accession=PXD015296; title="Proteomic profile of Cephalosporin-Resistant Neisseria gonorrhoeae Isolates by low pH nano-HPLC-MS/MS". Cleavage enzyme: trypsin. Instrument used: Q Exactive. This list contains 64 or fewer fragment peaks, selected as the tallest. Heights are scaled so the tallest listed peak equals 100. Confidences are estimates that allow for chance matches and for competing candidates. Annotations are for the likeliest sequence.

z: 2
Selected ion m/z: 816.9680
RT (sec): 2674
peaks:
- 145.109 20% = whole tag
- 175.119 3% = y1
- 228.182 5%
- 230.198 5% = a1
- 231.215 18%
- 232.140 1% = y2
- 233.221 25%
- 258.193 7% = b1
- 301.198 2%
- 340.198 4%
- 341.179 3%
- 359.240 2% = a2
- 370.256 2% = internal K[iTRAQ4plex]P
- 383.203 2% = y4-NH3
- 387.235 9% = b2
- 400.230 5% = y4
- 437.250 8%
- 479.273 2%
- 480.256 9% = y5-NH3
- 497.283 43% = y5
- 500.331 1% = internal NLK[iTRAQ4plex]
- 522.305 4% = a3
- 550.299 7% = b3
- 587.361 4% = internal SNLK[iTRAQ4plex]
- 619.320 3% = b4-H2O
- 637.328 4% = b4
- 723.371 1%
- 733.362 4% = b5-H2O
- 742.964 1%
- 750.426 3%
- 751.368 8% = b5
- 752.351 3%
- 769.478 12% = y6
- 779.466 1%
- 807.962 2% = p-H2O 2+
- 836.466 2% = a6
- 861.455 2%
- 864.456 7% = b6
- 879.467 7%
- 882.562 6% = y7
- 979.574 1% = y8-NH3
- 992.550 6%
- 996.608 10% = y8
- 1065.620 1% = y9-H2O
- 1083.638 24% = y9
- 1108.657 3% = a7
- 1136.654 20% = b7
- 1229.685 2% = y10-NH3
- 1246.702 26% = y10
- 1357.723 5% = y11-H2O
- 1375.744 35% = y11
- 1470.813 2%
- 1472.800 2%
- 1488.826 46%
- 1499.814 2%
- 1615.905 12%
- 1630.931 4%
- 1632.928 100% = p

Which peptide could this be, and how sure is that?
[iTRAQ4plex]-IEYSNLK[iTRAQ4plex]PPAGR
Probability: 99%

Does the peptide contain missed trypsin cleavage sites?
Count: 0.

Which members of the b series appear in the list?
b1, b2, b3, b4, b5, b6 and b7.

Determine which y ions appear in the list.
y1, y2, y4, y5, y6, y7, y8, y9, y10 and y11.